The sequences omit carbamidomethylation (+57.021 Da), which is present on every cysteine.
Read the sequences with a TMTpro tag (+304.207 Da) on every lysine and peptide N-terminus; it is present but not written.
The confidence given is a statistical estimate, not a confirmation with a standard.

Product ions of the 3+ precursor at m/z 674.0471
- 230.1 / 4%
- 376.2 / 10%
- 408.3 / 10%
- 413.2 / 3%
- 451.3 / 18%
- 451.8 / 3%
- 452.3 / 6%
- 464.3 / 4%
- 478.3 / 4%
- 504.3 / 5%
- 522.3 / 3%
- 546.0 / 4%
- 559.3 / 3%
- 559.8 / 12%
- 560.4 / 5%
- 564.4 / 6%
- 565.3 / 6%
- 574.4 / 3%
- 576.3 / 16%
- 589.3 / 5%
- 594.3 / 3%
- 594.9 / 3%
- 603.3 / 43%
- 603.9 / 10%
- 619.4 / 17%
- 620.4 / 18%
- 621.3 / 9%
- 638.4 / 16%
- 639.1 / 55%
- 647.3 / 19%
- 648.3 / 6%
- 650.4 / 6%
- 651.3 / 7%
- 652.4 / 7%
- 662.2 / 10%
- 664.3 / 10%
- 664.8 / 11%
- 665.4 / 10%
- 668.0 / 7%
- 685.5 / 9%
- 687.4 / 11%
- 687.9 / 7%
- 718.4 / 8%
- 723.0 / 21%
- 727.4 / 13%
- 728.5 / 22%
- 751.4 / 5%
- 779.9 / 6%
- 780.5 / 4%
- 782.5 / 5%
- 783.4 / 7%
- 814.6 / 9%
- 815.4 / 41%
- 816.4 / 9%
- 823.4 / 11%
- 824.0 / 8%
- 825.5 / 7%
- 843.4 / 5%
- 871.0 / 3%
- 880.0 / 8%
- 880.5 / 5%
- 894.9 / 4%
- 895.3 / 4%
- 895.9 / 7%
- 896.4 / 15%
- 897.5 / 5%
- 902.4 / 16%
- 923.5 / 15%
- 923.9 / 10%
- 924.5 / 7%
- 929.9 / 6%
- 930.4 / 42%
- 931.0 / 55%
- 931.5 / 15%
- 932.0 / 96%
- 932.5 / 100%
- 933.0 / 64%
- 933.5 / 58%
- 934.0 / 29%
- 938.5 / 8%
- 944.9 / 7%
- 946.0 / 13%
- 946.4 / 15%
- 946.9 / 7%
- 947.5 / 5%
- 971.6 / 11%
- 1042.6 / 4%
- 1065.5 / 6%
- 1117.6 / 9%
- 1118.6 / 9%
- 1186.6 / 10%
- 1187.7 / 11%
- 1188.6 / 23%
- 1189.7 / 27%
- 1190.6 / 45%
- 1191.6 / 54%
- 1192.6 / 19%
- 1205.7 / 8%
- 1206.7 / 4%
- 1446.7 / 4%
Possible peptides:
1. IRPGGGLYSPAAGGSLSR	secure, 99%
PTMs: only the fixed ones
Elemental formula: C82[13C]7H147N25[15N]2O26
Calculated mass: 2019.1186 Da
Precursor mass error: +0.4 ppm
Explained intensity: 26%
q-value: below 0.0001
Measured neutral mass: 2019.119 Da
Stretches of unproven order: I1-R2, P3-G4, G5-L7
Annotation:
y6: 576.3
y7: 647.3
y8: 718.4
y9: 815.4
y9^2: 408.3
y10: 902.4
y10^2: 451.8
y11: 1065.5
y16: 1446.7
b2: 574.4
b4: 728.5
b7^2: 478.3
b8^2: 559.8
b9: 1205.7
b9^2: 603.3
b11^2: 687.4
b12^2: 723.0
b13^2: 751.4
b14^2: 779.9
b15^2: 823.4
b16^2: 880.0
b17^2: 923.5
y6-NH3: 559.3
b6-NH3: 825.5
b7-NH3: 938.5
b9-H2O: 1187.7
b9-NH3: 1188.6
b9-H2O^2: 594.3
b16-H2O^2: 871.0
b15-H2O^2 or a6: 814.6
y7 13C: 648.3
y9 13C: 816.4
b9 13C: 1206.7

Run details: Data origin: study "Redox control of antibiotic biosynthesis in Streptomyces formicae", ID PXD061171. The sample was obtained from Streptomyces formicae. Experimental condition: material: whole-cell biomass; medium: SFM agar; time: 5 days growth. Digestion: trypsin. Note that the data were acquired on Orbitrap Eclipse with CID fragmentation. Expect fragment mass errors of up to 0.5 m/z.